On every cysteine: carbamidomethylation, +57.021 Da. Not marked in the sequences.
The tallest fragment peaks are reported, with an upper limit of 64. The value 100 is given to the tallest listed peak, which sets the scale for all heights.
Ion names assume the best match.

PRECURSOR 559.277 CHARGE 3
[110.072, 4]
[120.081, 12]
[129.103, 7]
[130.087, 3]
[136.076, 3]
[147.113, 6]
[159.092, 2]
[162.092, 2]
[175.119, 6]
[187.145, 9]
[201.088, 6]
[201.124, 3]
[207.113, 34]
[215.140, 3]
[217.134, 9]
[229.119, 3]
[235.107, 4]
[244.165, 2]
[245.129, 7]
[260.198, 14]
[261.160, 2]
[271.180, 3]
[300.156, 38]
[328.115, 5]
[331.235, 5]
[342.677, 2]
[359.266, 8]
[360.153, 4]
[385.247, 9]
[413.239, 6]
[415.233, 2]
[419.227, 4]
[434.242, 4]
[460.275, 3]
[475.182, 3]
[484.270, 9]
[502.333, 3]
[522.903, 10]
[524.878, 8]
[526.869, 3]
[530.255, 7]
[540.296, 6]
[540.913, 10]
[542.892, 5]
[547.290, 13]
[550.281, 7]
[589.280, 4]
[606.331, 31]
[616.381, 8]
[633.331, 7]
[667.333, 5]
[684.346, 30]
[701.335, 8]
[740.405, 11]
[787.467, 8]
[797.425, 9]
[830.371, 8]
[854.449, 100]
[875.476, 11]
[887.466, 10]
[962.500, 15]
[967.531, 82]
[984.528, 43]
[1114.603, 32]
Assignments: imm H (110.072); imm F (120.081); y1-H2O+ (129.103); y1-NH3+ (130.087); y1+ (147.113); y2-NH3+ (201.124); a2+ (207.113); internal-PF-CO (217.134); b2+ (235.107); internal-PF (245.129); internal-FL (261.160); internal-DDP (328.115); y6++ (342.677); internal-DPF (360.153); internal-PFLG (415.233); y4+ (419.227); internal-FDDP (475.182); y9++ (484.270); y5-NH3+ (530.255); y5+ (547.290); y11++ (606.331); y6+ (684.346); y7+ (797.425); y8+ (854.449); y9+ (967.531); y10+ (1114.603)
Leading candidate: SFDDPFLGLHQNSAK - almost certain, 99%
PTMs: none
Calculated mass: 1674.8002 Da
Explained intensity: 57%
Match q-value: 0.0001
Precursor neutral mass: 1674.809 Da
Residues the ladder does not order: S1-F2, N12-A14

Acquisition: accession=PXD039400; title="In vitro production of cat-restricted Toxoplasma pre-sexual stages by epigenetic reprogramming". The study covers Homo sapiens and Toxoplasma gondii RH. The protein sample was treated with trypsin for digestion. Data acquired on Q Exactive HF.